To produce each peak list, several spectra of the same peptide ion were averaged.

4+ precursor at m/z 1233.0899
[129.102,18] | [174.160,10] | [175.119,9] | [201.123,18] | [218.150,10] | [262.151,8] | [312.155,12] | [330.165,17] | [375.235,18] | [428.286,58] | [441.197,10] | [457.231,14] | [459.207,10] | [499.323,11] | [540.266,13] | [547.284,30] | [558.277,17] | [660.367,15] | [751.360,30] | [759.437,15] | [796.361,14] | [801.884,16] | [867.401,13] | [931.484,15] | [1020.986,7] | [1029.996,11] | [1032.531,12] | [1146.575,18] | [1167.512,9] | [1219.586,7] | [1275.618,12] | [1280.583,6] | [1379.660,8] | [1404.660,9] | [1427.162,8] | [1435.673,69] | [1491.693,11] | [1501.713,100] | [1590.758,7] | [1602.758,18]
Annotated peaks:
796.361: b7
867.401: b8 +A
1167.512: b11 +GQD
1280.583: b12 +I
1379.660: b13 +V
1590.758: b30²⁺
1501.713: b42³⁺
459.207: int NC[Carbamidomethyl]LA
Peptide matches:
- GANFDKYAGQDIVSNASC[Carbamidomethyl]TTNC[Carbamidomethyl]LAPLAKVIN[Deamidated]DN[Deamidated]FGIIEGLM[Oxidation]TTVHA (outside chance, 10%)
- GANFDKYAGQDIVSNASC[Carbamidomethyl]TTN[Deamidated]C[Carbamidomethyl]LAPLAKVINDN[Deamidated]FGIIEGLM[Oxidation]TTVHA (outside chance, 10%)
- GANFDKYAGQDIVSN[Deamidated]ASC[Carbamidomethyl]TTNC[Carbamidomethyl]LAPLAKVINDN[Deamidated]FGIIEGLM[Oxidation]TTVHA (outside chance, 10%)
- GANFDKYAGQDIVSNASC[Carbamidomethyl]TTN[Deamidated]C[Carbamidomethyl]LAPLAKVIN[Deamidated]DNFGIIEGLM[Oxidation]TTVHA (outside chance, 10%)
The site of the modification is ambiguous.

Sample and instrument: In terms of species, the sample is from Escherichia coli. Fragmentation mode: HCD.